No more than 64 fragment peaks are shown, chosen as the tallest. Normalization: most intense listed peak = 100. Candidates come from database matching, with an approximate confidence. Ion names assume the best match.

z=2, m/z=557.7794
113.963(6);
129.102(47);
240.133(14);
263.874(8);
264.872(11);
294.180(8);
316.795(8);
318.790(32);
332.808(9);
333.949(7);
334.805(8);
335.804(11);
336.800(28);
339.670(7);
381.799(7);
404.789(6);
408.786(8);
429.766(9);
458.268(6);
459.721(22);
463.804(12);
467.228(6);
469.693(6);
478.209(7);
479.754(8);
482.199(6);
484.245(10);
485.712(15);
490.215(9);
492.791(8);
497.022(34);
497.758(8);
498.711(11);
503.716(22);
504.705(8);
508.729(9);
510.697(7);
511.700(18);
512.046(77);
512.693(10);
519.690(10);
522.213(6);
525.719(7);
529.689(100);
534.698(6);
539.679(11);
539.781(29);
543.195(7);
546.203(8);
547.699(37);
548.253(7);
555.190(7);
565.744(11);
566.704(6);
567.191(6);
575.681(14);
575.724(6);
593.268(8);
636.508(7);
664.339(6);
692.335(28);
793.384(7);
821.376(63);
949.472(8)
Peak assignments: y2 +KF at 294.180, b5 at 593.268, b6 +V at 692.335, b7 +E at 821.376, b8 +K at 949.472, a6 at 664.339, a7 at 793.384
Call: GRSEYVEKF
How sure: fairly high, 90%
Elemental formula: C50H75N13O16
Calculated monoisotopic mass: 1113.5455 Da
Explained intensity: 13%
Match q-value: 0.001

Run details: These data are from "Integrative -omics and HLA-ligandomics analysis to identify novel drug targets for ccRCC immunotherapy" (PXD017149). The sample originates from Homo sapiens. Conditions of this sample: material: tumor tissue; clinical group: clear cell renal cell carcinoma; extract: HLA class I peptides (W6/32 immunoprecipitation). Enzyme: none (no digestion step). Measured on LTQ Orbitrap (HCD).